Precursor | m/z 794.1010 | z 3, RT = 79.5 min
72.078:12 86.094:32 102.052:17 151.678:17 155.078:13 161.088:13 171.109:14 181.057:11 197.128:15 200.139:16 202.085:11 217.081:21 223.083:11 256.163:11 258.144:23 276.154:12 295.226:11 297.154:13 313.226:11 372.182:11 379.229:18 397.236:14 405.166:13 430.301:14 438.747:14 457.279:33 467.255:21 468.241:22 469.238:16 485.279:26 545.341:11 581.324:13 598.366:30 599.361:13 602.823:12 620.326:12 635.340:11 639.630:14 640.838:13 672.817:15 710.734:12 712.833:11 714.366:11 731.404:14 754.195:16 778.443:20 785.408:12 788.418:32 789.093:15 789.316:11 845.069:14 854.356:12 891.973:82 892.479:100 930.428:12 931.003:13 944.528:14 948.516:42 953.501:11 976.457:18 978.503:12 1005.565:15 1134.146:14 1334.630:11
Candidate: LGSNILPVTVDAHGNIAYDAIVK [0.60]
Observed mass: 2379.281 Da
Annotated peaks: 72.078 imm V, 86.094 imm L/I, 258.144 b3, 372.182 b4, 430.301 y4, 457.279 a5, 467.255 b5-H2O, 468.241 b5-NH3, 485.279 b5, 581.324 b6-NH3, 598.366 b6, 785.408 y15-NH3 2+, 788.418 precursor-NH3 3+, 891.973 y17 2+, 892.479 y17 2+ iso1, 948.516 y18 2+

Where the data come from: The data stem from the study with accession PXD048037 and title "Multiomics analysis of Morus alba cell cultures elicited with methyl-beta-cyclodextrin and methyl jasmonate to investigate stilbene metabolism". The material is from Morus alba. Proteolysis was carried out with trypsin. The peptide ions were fragmented by CID; the mass spectrometer was 6550 iFunnel Q-TOF LC/MS.